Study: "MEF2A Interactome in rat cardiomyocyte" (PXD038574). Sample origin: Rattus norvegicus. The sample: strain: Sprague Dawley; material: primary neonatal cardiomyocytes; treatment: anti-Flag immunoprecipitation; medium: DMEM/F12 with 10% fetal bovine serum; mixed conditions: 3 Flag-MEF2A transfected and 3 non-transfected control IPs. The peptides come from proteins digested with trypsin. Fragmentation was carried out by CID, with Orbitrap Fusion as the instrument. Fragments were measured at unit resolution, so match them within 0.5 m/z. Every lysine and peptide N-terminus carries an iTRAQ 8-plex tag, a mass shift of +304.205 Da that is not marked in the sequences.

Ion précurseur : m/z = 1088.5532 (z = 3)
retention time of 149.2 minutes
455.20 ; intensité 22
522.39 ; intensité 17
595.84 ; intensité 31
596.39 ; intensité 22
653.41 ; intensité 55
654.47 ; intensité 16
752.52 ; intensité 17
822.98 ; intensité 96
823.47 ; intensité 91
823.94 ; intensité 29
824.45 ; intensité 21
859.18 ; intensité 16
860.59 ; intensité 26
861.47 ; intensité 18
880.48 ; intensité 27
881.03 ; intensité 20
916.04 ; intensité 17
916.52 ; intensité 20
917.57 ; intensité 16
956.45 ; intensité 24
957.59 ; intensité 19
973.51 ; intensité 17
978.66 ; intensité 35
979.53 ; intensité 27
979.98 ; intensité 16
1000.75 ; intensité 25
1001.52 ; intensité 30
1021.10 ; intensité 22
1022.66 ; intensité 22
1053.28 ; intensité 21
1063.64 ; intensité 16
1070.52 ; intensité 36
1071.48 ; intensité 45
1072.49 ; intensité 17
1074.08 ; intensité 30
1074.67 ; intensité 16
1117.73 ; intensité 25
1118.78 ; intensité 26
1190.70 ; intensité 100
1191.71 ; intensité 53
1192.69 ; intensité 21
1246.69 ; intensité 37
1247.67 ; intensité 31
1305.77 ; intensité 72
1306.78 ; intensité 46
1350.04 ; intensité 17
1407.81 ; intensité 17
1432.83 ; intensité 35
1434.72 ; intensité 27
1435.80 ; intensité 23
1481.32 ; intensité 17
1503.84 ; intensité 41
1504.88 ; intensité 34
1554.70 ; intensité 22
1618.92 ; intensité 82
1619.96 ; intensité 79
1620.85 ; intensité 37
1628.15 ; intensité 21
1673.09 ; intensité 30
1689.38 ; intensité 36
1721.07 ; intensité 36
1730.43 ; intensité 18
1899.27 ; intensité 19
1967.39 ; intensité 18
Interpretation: VWGNVGTVEWADPIEDPDPEVMAK selected as M+1 (prob. 80%)
Fragment annotation: 522.39 -> y2; 595.84 -> y8++; 653.41 -> y3; 654.47 -> y3 M+1; 752.52 -> y4; 822.98 -> y12++; 860.59 -> b5; 861.47 -> b5 M+1; 880.48 -> y13++; 916.04 -> y14++; 978.66 -> y6; 979.98 -> b15++; 1117.73 -> b8; 1190.70 -> y8; 1246.69 -> b9; 1247.67 -> b9 M+1; 1305.77 -> y9; 1306.78 -> y9 M+1; 1432.83 -> b10; 1434.72 -> y10; 1435.80 -> y10 M+1; 1503.84 -> b11; 1504.88 -> b11 M+1; 1618.92 -> b12; 1619.96 -> b12 M+1